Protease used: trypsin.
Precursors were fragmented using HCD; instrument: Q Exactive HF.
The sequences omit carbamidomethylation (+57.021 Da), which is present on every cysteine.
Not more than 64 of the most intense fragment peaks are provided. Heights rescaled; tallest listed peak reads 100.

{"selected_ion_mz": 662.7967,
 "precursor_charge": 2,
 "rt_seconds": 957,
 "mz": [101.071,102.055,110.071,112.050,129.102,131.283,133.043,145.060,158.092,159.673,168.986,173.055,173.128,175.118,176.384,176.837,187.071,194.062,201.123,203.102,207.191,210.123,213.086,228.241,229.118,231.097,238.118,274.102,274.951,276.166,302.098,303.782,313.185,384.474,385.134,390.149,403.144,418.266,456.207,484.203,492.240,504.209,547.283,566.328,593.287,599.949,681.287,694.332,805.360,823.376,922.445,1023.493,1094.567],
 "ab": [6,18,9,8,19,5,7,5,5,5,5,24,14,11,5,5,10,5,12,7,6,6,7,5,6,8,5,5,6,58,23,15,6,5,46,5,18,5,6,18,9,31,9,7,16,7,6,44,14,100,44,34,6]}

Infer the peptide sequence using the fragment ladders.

The precursor sits at m/z 662.7967 with charge 2+, so the neutral mass is 1323.579 Da.

The y ions, taken from the C-terminus, build up from water plus a proton (19.018):
y1 175.118: +156.100 = R
y2 276.166: +101.048 = T
y4 492.240: +216.074 = a mass that would fit D + T, or E + S
y5 593.287: +101.047 = T
y6 694.332: +101.045 = T
y7 823.376: +129.044 = E
y8 922.445: +99.069 = V
y9 1023.493: +101.048 = T
From: last y ion; to: whole peptide (MH+); difference: 301.09 = a mass that would fit D + W

b ions read from the N-terminal end; the starting point is a proton (1.007):
b2 173.055: +172.048 = a mass that would fit D + G
b3 302.098: +129.043 = E
b4 403.144: +101.046 = T

Partial sequence: (172.048 Da)ETVETT(216.074 Da)TR.

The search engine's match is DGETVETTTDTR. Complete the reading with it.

DG accounts for the 172.048 gap (calc. 172.048).
TD accounts for the 216.074 gap (calc. 216.075).
Its calculated mass is 1323.579 Da, and the precursor gives 1323.579.

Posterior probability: 99%
What each peak is:
- Imm-E, 102.055
- a2, 145.060
- y1-NH3, 158.092
- b2, 173.055
- int. TV-CO, 173.128
- y1, 175.118
- int. GE, 187.071
- int. TV, 201.123
- int. TT, 203.102
- int. ET-H2O, 213.086
- int. VE, 229.118
- int. ET, 231.097
- a3, 274.102
- y2, 276.166
- b3, 302.098
- b4-H2O, 385.134
- b4, 403.144
- b5-H2O, 484.203
- y4, 492.240
- y5, 593.287
- y6, 694.332
- y7-H2O, 805.360
- y7, 823.376
- y8, 922.445
- y9, 1023.493